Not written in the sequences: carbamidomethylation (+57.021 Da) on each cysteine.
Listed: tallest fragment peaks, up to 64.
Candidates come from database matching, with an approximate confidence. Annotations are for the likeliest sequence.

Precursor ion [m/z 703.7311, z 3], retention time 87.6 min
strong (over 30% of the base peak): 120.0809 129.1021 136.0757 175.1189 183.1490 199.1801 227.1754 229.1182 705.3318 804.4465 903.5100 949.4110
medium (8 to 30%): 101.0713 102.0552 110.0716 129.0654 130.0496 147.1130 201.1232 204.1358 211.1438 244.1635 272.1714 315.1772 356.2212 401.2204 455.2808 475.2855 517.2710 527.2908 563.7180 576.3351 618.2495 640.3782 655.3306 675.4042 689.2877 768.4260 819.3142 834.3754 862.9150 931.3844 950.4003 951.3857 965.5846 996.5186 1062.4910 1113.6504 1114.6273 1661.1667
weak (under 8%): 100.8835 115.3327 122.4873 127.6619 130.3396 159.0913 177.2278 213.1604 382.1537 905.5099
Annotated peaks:
903.51 y(9)
804.45 y(8)
199.18 a(2)
227.18 b(2)
129.10 y(1)-H2O
576.34 y(6)
147.11 y(1)
675.40 y(7)
356.22 b(3)
1113.65 y(11)
768.43 b(7)
102.06 immonium E
996.52 b(9)
640.38 b(6)
204.14 y(2)
101.07 immonium Q
455.28 b(4)
475.29 y(5)
ID: LIEVGQQIDPIVEVTSLAGK [very strong, 99%]
Molecular formula: C94H161N23O31; Calculated mass: 2108.1729 Da; Share of listed intensity explained: 44%; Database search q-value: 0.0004; Source protein: Protein 4.1 homolog (cora, Q9V8R9); Position in protein: 985-1004; Protein's organism: Drosophila melanogaster; Precursor neutral mass: 2108.171 Da; Order not shown by the fragments: G5-Q6, I8-D9, P10-I11, S16-A18

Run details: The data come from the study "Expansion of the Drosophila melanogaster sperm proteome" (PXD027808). The biological source of the sample is Drosophila melanogaster. Sample details: strain: w1118; material: sperm from seminal vesicles; time: 7 days old; medium: cornmeal medium. Protein digestion was performed with trypsin. Source instrument: Q Exactive.